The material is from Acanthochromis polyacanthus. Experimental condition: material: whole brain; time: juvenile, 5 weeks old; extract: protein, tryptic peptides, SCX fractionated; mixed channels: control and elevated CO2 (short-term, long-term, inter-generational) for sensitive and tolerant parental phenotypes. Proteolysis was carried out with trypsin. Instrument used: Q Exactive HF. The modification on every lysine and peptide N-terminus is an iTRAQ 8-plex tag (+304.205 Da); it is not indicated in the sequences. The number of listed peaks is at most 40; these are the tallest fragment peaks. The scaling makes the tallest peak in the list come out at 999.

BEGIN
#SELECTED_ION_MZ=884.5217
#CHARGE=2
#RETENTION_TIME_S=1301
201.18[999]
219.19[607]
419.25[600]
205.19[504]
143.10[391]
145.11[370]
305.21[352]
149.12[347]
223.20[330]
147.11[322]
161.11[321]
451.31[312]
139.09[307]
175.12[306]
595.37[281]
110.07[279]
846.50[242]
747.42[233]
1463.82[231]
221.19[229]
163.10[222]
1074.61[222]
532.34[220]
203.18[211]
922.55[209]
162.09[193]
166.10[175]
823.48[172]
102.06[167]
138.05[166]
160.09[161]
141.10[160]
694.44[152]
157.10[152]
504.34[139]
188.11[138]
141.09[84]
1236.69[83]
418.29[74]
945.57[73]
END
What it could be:
  NITNVVEVGSK (prob. 99%)
PTMs: only the fixed ones
Chemical formula: C63[13C]14H134N20[15N]2O24
Calculated monoisotopic mass: 1767.0352 Da
Error: -3.6 ppm
Explained intensity: 32%
Bond coverage: 8 of 10
Neutral mass: 1767.029 Da
Residues the ladder does not order: T3-N4, G9-S10
Peaks accounted for: 102.06 immonium E, 305.21 intact tag, 419.25 b1, 451.31 y1, 504.34 a2, 532.34 b2, 595.37 y3, 694.44 y4, 747.42 b4, 823.48 y5, 846.50 b5, 922.55 y6, 945.57 b6, 1074.61 b7, 1236.69 y9